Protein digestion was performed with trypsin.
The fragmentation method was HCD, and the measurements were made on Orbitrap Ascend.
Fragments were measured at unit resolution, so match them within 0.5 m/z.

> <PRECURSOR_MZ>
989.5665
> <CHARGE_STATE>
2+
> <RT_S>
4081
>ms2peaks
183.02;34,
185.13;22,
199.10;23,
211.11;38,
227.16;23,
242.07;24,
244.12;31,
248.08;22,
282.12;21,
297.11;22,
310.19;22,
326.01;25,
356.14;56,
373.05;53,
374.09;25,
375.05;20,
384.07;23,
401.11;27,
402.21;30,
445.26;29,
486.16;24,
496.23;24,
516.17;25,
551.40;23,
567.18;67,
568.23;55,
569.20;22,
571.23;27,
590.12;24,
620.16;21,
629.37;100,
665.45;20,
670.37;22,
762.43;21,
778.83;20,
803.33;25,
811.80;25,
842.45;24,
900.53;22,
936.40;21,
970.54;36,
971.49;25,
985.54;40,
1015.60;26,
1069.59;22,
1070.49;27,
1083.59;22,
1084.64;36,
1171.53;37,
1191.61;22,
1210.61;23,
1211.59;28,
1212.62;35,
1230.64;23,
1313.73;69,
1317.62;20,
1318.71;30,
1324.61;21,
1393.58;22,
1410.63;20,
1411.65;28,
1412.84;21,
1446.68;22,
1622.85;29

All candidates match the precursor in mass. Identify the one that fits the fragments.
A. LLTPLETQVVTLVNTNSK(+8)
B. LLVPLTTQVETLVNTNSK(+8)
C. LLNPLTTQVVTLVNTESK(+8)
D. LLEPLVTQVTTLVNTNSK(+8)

LLEPLVTQVTTLVNTNSK(+8), option D. Count of matched b and y ions: 7 for A, 8 for B, 3 for C and 13 for D.

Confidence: secure
Ions assigned:
a2: 199.10
b2: 227.16
y2: 242.07
y3 or b3: 356.14
y5: 571.23
b6: 665.45
y6: 670.37
y9: 985.54
y10: 1084.64
y11: 1212.62
y12: 1313.73
y15 or b15: 1622.85